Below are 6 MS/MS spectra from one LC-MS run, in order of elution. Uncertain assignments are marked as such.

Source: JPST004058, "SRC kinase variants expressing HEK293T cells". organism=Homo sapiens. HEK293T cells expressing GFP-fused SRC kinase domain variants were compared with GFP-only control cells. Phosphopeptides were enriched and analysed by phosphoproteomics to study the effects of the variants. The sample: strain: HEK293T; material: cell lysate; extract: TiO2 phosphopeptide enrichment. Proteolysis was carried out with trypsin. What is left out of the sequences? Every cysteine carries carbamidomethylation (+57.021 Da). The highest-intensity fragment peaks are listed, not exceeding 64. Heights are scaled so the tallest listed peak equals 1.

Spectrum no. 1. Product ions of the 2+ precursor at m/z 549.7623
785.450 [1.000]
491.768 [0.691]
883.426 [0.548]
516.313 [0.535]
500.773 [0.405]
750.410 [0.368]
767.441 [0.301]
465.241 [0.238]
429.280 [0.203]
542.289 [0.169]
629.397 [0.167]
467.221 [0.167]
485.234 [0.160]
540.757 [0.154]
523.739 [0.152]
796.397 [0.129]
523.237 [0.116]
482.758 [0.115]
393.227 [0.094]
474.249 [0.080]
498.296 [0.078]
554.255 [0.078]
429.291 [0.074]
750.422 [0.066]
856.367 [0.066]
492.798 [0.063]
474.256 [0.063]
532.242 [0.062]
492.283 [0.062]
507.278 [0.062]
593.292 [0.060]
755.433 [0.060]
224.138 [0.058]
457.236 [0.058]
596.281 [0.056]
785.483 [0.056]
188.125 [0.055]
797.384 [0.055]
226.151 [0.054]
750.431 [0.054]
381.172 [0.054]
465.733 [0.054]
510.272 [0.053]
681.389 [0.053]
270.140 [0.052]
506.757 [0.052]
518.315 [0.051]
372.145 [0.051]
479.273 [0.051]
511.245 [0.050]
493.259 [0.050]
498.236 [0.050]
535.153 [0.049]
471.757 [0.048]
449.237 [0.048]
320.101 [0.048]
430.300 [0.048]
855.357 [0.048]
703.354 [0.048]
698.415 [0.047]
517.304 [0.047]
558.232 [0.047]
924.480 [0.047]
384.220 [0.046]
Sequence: SQSS[Phospho]LSGKPK, very likely
Molecular formula: C42H76N13O19P | Protein: Bridge-like lipid transfer protein family member 3B (BLTP3B, A0JNW5) | Position in protein: 1078-1087 | Stretches of unproven order: S1-Q2, G7-K8, P9-K10
Matched peaks: y8-H3PO4++ at 393.227; y4 at 429.280; b5-H3PO4 at 485.234; y5-H2O at 498.296; precursor-H3PO4++ at 500.773; y5 at 516.313; precursor-H2O++ at 540.757; y6 at 629.397; y7-H3PO4 at 698.415; y8-H3PO4 at 785.450; y7 at 796.397; b8 at 855.357; y8 at 883.426

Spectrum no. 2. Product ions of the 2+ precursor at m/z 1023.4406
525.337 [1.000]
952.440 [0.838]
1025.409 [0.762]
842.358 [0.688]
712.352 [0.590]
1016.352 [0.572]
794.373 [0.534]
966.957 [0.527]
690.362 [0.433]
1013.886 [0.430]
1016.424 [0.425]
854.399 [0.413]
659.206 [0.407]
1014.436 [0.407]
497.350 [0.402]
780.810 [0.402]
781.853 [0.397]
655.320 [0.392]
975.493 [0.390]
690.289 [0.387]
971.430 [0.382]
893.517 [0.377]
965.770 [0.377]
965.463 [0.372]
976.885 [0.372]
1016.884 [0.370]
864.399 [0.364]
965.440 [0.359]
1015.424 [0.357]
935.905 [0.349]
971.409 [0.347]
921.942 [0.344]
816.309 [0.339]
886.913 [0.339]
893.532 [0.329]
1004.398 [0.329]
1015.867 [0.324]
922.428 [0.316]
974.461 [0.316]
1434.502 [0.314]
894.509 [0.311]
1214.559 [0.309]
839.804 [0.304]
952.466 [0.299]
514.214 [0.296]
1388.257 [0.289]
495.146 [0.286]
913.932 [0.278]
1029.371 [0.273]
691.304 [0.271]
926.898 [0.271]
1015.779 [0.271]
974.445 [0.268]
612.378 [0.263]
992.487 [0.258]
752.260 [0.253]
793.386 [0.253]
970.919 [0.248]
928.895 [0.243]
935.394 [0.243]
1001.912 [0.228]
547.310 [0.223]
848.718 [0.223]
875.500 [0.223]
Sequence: KPVTVSPTT[Phospho]PTS[Phospho]PTEGEAS, toss-up; KPVTVSPT[Phospho]TPTS[Phospho]PTEGEAS, long shot; KPVTVSPTT[Phospho]PT[Phospho]SPTEGEAS, long shot
Same sequence; the site is what is uncertain.
Matched peaks, taking the likeliest candidate: S[Phospho]PTE internal at 495.146; PTEGE internal at 514.214; b5 at 525.337; b6 at 612.378; y7 at 690.289; b15-H3PO4++ at 793.386; b15++ at 842.358; b9-H3PO4 at 893.517; b18-H3PO4++ at 921.942; b17-NH3++ at 926.898; b17++ at 935.394; b18++ at 970.919; precursor-H3PO4++ at 974.445; b9-NH3 at 974.461; precursor-H2O++ at 1014.436; y13 at 1434.502

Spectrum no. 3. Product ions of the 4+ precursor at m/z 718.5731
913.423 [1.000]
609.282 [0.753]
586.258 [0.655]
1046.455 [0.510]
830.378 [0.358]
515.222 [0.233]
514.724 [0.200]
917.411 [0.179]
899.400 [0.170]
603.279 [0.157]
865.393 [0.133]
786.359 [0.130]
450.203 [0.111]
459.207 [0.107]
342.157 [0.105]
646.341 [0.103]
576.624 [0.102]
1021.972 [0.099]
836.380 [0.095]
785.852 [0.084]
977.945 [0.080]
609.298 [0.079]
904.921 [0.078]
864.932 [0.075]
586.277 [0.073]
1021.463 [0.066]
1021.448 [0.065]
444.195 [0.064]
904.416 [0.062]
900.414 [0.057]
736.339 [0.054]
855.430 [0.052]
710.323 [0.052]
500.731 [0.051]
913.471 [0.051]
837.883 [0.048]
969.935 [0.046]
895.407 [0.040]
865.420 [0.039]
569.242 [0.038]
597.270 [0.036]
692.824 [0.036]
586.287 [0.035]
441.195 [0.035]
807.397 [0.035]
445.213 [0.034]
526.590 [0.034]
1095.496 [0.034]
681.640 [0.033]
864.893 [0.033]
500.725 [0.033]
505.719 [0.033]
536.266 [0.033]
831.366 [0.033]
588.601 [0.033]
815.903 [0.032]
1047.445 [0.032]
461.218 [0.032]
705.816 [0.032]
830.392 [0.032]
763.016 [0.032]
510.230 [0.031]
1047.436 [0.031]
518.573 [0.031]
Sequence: RGEGDAPFSEPGTTSTQRPSS[Phospho]PETATK, likely; RGEGDAPFSEPGTTSTQRPS[Phospho]SPETATK, long shot; RGEGDAPFSEPGTTS[Phospho]TQRPSSPETATK, long shot
Same sequence; the site is what is uncertain.
Matched peaks, taking the likeliest candidate: b7++ at 342.157; b9-H2O++ at 450.203; b9++ at 459.207; b10-H2O++ at 514.724; b5 at 515.222; b6 at 586.258; y17+++ at 609.282; y6 at 646.341; y14++ at 785.852; y22+++ at 786.359; y16-H3PO4++ at 815.903; b8 at 830.378; y15++ at 836.380; y16++ at 864.893; b9-H2O at 899.400; y17-H2O++ at 904.416; y17-H2O++ isotope at 904.921; y17++ at 913.423; b9 at 917.411; y18++ at 977.945; y19++ at 1021.463; y19++ isotope at 1021.972; b10 at 1046.455

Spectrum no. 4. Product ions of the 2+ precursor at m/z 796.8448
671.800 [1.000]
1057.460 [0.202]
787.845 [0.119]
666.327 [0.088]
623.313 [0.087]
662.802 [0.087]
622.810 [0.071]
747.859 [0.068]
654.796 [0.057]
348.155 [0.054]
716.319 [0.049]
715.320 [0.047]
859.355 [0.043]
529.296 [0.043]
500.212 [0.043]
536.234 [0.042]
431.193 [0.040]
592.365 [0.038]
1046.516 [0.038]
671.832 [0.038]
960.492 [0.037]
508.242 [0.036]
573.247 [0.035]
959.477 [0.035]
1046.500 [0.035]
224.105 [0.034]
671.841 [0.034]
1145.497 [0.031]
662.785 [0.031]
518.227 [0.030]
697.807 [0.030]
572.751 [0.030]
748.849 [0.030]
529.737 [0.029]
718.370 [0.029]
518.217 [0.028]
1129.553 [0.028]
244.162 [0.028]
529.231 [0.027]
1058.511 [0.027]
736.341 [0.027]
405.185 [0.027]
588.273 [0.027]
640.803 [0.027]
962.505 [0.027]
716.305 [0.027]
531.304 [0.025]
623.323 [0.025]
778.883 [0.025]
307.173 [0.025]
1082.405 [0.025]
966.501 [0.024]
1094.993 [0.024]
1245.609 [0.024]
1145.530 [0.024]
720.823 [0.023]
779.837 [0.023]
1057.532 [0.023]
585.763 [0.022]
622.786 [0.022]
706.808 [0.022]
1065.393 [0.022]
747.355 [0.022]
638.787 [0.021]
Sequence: YSPTSPTYS[Phospho]PTSPK, very likely
Molecular formula: C68H102N15O27P | Protein: DNA-directed RNA polymerase II subunit RPB1 (POLR2A, P24928) | Stretches of unproven order: P6-T7, Y8-S9, P10-S12, P13-K14
Matched peaks: y2 at 244.162; b3 at 348.155; b4-H2O at 431.193; a5 at 508.242; b5-H2O at 518.227; y9++ at 529.231; y5 at 529.296; y9++ isotope at 529.737; b5 at 536.234; y10++ at 572.751; y10++ isotope at 573.247; y12-H3PO4++ at 622.810; y12-H3PO4++ isotope at 623.313; y12-H2O++ at 662.802; y13-H3PO4++ at 666.327; y12++ at 671.800; y13-NH3++ at 706.808; y13++ at 715.320; b7-H2O at 716.319; precursor-H3PO4++ at 747.859; precursor-H2O++ at 787.845; y7 at 859.355; y9-H3PO4 at 959.477; y10-H3PO4 at 1046.516; y9 at 1057.460

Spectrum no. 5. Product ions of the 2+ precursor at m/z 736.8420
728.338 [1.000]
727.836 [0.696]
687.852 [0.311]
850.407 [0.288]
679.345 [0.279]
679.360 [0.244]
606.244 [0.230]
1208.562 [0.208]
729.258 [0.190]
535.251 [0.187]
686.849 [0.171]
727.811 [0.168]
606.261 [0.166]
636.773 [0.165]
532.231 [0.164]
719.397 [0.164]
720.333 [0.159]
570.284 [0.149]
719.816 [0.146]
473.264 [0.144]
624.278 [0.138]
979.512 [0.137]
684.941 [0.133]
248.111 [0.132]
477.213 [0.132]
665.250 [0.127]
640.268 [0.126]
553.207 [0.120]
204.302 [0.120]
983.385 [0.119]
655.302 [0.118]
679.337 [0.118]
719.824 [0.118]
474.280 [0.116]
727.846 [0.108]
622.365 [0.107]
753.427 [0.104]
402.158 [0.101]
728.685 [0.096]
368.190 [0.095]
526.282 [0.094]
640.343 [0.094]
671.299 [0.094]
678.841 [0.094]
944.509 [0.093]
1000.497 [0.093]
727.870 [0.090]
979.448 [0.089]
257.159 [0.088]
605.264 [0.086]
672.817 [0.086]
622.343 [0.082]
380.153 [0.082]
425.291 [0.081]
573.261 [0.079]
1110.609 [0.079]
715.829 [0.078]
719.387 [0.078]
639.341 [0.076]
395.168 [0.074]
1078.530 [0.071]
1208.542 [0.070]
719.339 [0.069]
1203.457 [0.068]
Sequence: QHEVEIPS[Phospho]PTQK, near certain
Molecular formula: C60H98N17O24P | Protein: 3',5'-cyclic-AMP phosphodiesterase 4D (PDE4D, Q08499) | Position in protein: 341-352 | Stretches of unproven order: H2-E3, I6-P7, P9-K12
Matched peaks: b2-H2O at 248.111; y2-H2O at 257.159; b3 at 395.168; y4 at 473.264; b4-NH3 at 477.213; b5-H2O at 605.264; b5-NH3 at 606.244; y6-H3PO4 at 639.341; y5 at 640.268; y11++ at 672.817; precursor-H3PO4++ at 687.852; b6-NH3 at 719.339; precursor-H2O++ at 727.836; precursor-NH3++ at 728.338; y7 at 850.407; y8 at 979.448; b8-NH3 at 983.385; y9 at 1078.530

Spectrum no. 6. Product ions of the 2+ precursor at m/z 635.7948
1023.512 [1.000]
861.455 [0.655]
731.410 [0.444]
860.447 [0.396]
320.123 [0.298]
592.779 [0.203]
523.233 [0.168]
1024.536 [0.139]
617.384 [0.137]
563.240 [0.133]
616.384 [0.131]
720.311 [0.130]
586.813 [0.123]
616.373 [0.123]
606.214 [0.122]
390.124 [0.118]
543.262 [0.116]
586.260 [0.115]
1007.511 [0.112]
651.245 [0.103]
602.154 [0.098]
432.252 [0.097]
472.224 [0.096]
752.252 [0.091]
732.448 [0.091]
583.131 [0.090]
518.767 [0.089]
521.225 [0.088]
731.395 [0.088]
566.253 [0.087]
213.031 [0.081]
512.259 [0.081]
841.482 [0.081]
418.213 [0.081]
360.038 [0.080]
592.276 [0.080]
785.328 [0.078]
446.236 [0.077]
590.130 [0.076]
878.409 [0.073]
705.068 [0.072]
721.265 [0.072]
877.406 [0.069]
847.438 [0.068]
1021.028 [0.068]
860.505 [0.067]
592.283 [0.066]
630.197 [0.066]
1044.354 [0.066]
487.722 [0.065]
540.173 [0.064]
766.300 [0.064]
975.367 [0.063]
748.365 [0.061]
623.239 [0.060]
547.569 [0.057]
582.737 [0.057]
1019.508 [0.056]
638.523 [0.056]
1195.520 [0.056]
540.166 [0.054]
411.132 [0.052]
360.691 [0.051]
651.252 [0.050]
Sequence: SCYEDGWLIK, near certain
Molecular formula: C57H83N13O18S | Protein: Glycine cleavage system H protein, mitochondrial (GCSH, P23434) | Position in protein: 137-146 | Stretches of unproven order: G6-K10
Matched peaks: b3 at 411.132; y8++ at 512.259; b4 at 540.173; y9++ at 592.276; y5 at 616.384; y6 at 731.410; y7 at 860.447; y8 at 1023.512